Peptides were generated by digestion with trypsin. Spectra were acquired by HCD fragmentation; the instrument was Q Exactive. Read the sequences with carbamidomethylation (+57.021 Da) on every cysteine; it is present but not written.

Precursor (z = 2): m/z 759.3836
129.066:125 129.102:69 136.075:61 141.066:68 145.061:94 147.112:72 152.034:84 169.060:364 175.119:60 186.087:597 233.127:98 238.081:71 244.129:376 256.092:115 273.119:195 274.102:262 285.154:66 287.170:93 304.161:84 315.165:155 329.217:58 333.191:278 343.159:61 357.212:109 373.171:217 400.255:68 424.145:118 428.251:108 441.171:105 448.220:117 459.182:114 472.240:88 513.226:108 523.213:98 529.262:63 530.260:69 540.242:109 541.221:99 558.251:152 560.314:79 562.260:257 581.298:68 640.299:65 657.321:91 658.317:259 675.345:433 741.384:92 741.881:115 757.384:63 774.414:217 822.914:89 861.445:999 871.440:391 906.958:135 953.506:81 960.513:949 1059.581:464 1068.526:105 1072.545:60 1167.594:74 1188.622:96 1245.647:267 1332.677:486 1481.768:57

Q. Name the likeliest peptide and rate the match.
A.
#1 GQSGEVVSVLNDWK	0.99

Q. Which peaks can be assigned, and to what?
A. 129.102 is y1-H2O, 145.061 is int(SG), 147.112 is y1, 169.060 is b2-NH3, 186.087 is b2, 256.092 is b3-NH3, 273.119 is b3, 274.102 is int(SGE), 333.191 is y2, 343.159 is int(LND), 373.171 is int(SGEV), 441.171 is b5-H2O, 448.220 is y3, 459.182 is b5, 540.242 is b6-H2O, 541.221 is b6-NH3, 558.251 is b6, 562.260 is y4, 640.299 is b7-NH3, 657.321 is b7, 658.317 is y5-NH3, 675.345 is y5, 757.384 is y6-NH3, 774.414 is y6, 861.445 is y7, 960.513 is y8, 1059.581 is y9, 1188.622 is y10, 1245.647 is y11, 1332.677 is y12

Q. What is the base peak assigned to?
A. Identity of m/z 861.445: y7 - the last 7 residues (SVLNDWK), charge 1+.

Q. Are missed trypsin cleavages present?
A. None present.